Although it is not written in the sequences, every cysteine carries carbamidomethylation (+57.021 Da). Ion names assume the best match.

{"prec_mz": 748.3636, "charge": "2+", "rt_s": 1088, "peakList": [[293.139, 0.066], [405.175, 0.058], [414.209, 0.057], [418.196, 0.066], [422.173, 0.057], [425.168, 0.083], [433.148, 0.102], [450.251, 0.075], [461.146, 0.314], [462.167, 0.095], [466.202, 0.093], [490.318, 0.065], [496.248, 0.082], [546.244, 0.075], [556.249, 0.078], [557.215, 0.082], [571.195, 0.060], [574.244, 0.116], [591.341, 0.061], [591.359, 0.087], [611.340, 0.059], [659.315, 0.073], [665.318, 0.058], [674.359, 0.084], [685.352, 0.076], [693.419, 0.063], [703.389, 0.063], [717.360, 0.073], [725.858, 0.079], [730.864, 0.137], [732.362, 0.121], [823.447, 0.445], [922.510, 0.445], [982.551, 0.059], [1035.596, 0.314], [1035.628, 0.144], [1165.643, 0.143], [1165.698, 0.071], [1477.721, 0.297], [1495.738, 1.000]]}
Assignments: 591.341 y6, 823.447 y8, 922.510 y9, 1035.596 y10, 611.340 y12++, 461.146 b4, 574.244 b5, 557.215 b5-NH3, 1495.738 prec
Putative peptide: CNGELVMTTGGTKK
Estimated confidence: good, 90%
Also possible: none
Molecular formula: C60H106N18O22S2 | Theoretical neutral mass: 1494.7170 Da | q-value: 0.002 | Protein match: Large ribosomal subunit protein bL31c (RPL31, Q9FWS4) | Observed mass: 1494.713 Da | Specificity: one end was not made by the enzyme | Order not shown by the fragments: C1-N2, G3-E4, M7-T8, T9-K14

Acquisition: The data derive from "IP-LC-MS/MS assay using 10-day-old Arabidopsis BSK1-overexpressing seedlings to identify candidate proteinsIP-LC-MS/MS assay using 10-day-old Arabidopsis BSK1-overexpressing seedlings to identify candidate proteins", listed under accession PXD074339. The sample originates from Arabidopsis thaliana. Recorded for this sample: material: seedlings; time: 10 days; extract: anti-GFP immunoprecipitation. Protein digestion was performed with trypsin. The fragmentation method was CID, and the measurements were made on timsTOF Pro.